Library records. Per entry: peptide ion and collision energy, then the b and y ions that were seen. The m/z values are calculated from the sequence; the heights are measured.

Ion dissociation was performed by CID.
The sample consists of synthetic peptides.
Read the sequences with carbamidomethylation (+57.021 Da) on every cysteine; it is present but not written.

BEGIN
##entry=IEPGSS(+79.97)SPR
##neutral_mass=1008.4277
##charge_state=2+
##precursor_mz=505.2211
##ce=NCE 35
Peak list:
[243.134, 0.14] b2
[335.631, 0.06] y6^2
[384.158, 1.00] y7^2
[448.679, 0.01] y8^2
[484.240, 0.01] b5
[767.308, 0.30] y7
END

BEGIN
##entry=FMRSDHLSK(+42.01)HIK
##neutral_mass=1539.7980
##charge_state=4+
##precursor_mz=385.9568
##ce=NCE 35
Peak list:
[147.113, 0.08] y1
[199.132, 0.03] y3^2
[256.497, 0.01] y6^3
[260.197, 0.11] y2
[279.116, 0.01] b2
[284.184, 0.01] y4^2
[296.478, 0.01] b7^3
[302.184, 0.25] y7^3
[319.142, 0.06] b5^2
[325.489, 0.01] b8^3
[327.700, 0.11] y5^2
[369.537, 0.04] y9^3
[397.256, 0.05] y3
[421.570, 0.26] y10^3
[427.877, 0.20] b10^3
[435.217, 0.04] b3
[444.213, 0.07] b7^2
[452.772, 0.16] y7^2
[465.250, 1.00] y11^3
[487.729, 0.05] b8^2
[522.249, 0.03] b4
[553.801, 0.04] y9^2
[567.361, 0.07] y4
[572.782, 0.03] b9^2
[637.276, 0.10] b5
[641.311, 0.11] b10^2
[654.393, 0.09] y5
[767.477, 0.01] y6
[774.335, 0.02] b6
END

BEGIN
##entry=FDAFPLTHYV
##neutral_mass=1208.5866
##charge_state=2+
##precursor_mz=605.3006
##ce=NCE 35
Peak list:
[263.103, 0.10] b2
[281.150, 0.02] y2
[334.140, 0.23] b3
[365.200, 0.03] y6^2
[418.208, 0.05] y3
[438.734, 0.01] y7^2
[465.229, 0.01] b8^2
[474.253, 0.05] y8^2
[481.208, 0.27] b4
[519.256, 0.06] y4
[531.766, 0.14] y9^2
[546.761, 0.16] b9^2
[578.261, 0.22] b5
[632.340, 0.03] y5
[691.345, 0.03] b6
[729.393, 1.00] y6
[792.393, 0.03] b7
[876.461, 0.13] y7
[929.452, 0.03] b8
[947.499, 0.14] y8
[1062.526, 0.02] y9
[1092.515, 0.01] b9
END

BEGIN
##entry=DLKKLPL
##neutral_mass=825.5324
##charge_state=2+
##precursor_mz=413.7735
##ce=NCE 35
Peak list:
[229.155, 0.26] y2
[299.718, 0.11] y5^2
[342.239, 0.05] y3
[348.226, 0.07] b6^2
[356.260, 1.00] y6^2
[357.213, 0.37] b3
[470.334, 0.09] y4
[485.308, 0.04] b4
[598.429, 0.38] y5
END

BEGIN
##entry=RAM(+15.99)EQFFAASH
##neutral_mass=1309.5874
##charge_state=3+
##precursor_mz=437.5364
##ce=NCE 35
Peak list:
[156.077, 0.08] y1
[193.095, 0.01] y4^2
[228.146, 0.02] b2
[243.109, 0.05] y2
[252.615, 0.04] b4^2
[266.629, 0.46] y5^2
[314.146, 0.29] y3
[316.645, 0.58] b5^2
[340.164, 0.25] y6^2
[375.181, 0.10] b3
[385.183, 0.83] y4
[390.179, 0.63] b6^2
[404.193, 0.04] y7^2
[463.713, 0.67] b7^2
[468.714, 0.02] y8^2
[499.232, 0.39] b8^2
[504.223, 0.08] b4
[532.251, 1.00] y5
[534.750, 0.07] b9^2
[542.232, 0.01] y9^2
[577.750, 0.05] y10^2
[578.266, 0.05] b10^2
[632.282, 0.46] b5
[679.320, 0.36] y6
[779.350, 0.42] b6
END

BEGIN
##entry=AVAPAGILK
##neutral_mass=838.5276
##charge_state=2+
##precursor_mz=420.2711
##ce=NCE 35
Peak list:
[171.113, 0.38] b2
[242.150, 0.21] b3
[260.197, 0.01] y2
[299.700, 0.05] y6^2
[335.218, 0.32] y7^2
[384.753, 0.01] y8^2
[580.345, 0.01] b7
[598.392, 0.52] y6
[669.429, 1.00] y7
END

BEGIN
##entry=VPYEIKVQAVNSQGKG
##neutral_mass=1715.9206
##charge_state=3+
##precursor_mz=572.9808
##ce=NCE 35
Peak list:
[261.156, 0.03] y3
[476.246, 0.06] y5
[489.234, 0.06] b4
[514.792, 0.06] b9^2
[558.312, 0.09] y11^2
[564.327, 0.06] b10^2
[590.289, 0.09] y6
[614.854, 0.14] y12^2
[679.375, 0.14] y13^2
[689.358, 0.03] y7
[728.893, 0.03] b13^2
[757.404, 0.06] b14^2
[760.907, 1.00] y14^2
[809.433, 0.40] y15^2
END

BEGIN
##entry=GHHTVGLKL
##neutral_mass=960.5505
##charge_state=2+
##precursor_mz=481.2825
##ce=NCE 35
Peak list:
[195.088, 0.48] b2
[260.197, 0.20] y2
[295.146, 0.02] b6^2
[332.147, 0.03] b3
[351.688, 0.06] b7^2
[373.281, 0.03] y3
[384.242, 0.13] y7^2
[415.735, 1.00] b8^2
[430.302, 0.15] y4
[433.194, 0.06] b4
[452.772, 0.09] y8^2
[529.371, 0.07] y5
[532.263, 0.06] b5
[589.284, 0.06] b6
[630.419, 0.18] y6
[702.368, 0.56] b7
[767.477, 0.76] y7
[830.463, 0.06] b8
END